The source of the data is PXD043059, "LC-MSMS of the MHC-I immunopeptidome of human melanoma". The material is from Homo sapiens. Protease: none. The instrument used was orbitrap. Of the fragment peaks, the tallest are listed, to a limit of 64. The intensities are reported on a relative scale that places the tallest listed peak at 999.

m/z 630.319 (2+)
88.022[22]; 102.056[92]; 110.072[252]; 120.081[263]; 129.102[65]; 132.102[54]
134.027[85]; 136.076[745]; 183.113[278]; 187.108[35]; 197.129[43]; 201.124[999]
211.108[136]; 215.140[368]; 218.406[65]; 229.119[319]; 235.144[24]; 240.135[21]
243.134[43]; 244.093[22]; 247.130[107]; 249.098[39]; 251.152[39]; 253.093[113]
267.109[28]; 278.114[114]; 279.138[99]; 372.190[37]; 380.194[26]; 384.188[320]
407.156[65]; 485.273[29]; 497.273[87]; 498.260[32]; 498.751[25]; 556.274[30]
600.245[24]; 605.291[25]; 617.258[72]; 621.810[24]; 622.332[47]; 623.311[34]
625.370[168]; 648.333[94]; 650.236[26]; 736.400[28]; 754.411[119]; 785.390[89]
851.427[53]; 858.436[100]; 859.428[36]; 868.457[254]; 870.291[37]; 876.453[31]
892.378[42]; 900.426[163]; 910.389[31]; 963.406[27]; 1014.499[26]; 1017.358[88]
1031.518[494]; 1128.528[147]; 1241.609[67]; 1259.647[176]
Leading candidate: EVYNEKIHDL (high, 99%)
Formula: C56H86N14O19 | Explained intensity: 67% | Bond coverage: 8 of 9 | Organism: Homo sapiens | Neutral mass: 1258.623 Da
Peak annotations: [(102.056, "a(1)"), (110.072, "imm. H"), (132.102, "y(1)"), (136.076, "imm. Y"), (201.124, "a(2)"), (211.108, "b(2)-H2O"), (229.119, "b(2)"), (244.093, "internal-NE"), (247.130, "y(2)"), (251.152, "internal-IH"), (253.093, "internal-HD"), (278.114, "internal-YN"), (372.190, "internal-NEK"), (384.188, "y(3)"), (407.156, "internal-YNE"), (485.273, "internal-NEKI"), (497.273, "y(4)"), (498.260, "b(8)-H2O++"), (498.751, "b(8)-NH3++"), (617.258, "b(5)-H2O"), (621.810, "precursor-NH3++"), (625.370, "y(5)"), (736.400, "y(6)-H2O"), (754.411, "y(6)"), (851.427, "y(7)-NH3"), (858.436, "b(7)-H2O"), (859.428, "b(7)-NH3"), (868.457, "y(7)"), (876.453, "b(7)"), (1014.499, "y(8)-NH3"), (1031.518, "y(8)"), (1128.528, "b(9)")]